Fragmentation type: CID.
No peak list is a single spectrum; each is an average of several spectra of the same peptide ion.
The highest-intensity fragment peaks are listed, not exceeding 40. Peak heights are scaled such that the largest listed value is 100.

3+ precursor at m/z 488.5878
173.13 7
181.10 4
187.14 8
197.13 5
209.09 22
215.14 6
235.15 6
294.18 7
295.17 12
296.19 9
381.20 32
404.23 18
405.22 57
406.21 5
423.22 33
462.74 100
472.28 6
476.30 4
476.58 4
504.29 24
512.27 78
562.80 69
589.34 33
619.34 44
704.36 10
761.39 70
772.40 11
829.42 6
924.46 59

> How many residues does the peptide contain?
The peptide has 13 residues.

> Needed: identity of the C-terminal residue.
Arginine [R].

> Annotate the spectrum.
y3 404.23
y5 589.34
y5++ 295.17
y6 704.36
y7 761.39
y7++ 381.20
y8 924.46
y8++ 462.74
y9++ 512.27
y10++ 562.80
y11++ 619.34
b2-H2O 209.09
b4-H2O 423.22
internal-LT-CO 187.14
internal-LT-H2O 197.13
internal-LT 215.14

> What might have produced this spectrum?
  EPLTVYGDGKQTR (secure)